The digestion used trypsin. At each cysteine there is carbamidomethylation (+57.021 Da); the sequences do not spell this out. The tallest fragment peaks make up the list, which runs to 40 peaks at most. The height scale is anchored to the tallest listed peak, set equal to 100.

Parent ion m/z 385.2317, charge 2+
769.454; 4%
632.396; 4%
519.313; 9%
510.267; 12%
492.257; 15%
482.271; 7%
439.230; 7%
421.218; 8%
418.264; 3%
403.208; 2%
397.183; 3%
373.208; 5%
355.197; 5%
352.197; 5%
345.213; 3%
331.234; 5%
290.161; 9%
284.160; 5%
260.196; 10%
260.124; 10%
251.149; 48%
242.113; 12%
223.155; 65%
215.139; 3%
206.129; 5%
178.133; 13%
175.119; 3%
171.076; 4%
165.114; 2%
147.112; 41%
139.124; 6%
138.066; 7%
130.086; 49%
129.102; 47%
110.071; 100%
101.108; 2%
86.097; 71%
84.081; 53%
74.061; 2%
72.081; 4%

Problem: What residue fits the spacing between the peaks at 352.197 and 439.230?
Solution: The residue matching the gap of 87.033 is serine (S), residue mass 87.032.

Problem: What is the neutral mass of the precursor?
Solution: With 1.00728 as the proton mass, (m/z − 1.00728) × 2 = 768.449 Da.

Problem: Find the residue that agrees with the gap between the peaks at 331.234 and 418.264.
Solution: The interval measures 87.030 and matches serine (S), residue mass 87.032.

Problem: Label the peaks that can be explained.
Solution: 110.071 = imm(H), 86.097 = imm(L/I), 223.155 = a2, 84.081 = imm(K-NH3), 130.086 = y1-NH3, 251.149 = b2, 129.102 = y1-H2O, 147.112 = y1, 492.257 = b5-H2O, 242.113 = internal TSA-H2O, 510.267 = b5, 260.196 = y2, 260.124 = internal TSA, 519.313 = y5, 421.218 = b4-H2O, 482.271 = a5, 439.230 = b4, 373.208 = internal ITSA, 352.197 = b3, 331.234 = y3, 632.396 = y6, 769.454 = precursor, 215.139 = internal IT, 418.264 = y4, 74.061 = imm(T), 101.108 = imm(K)

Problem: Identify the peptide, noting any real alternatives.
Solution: HITSALK
Posterior probability: 99%

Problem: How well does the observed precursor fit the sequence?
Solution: m/z (calc) = 385.2320; error = -0.7 ppm.

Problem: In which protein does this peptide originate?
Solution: Tetraspanin (Q8ITD7), residues 114 to 120; number of other genes with the same peptide: 1.

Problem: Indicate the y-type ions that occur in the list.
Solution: y1, y2, y3, y4, y5 and y6.